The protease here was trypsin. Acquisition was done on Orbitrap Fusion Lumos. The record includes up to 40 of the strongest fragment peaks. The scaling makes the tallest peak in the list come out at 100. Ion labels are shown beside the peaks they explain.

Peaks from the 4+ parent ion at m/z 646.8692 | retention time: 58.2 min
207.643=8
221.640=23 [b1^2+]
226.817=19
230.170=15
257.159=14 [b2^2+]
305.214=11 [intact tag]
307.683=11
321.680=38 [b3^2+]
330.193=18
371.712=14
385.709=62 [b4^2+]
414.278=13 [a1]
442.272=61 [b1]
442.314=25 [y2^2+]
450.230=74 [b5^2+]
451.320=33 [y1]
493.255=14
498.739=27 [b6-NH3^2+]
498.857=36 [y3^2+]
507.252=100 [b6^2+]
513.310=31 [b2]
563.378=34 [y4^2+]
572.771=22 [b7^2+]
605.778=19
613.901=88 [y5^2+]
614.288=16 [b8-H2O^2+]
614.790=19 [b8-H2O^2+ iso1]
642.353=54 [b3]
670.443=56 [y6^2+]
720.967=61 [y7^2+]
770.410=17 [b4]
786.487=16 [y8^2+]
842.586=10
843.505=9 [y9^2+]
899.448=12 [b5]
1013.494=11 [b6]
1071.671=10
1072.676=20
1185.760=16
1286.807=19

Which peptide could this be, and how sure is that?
{"(+304.21)-HAEQENMTLTELK(+304.21)K(+304.21)": "confident, 99%"}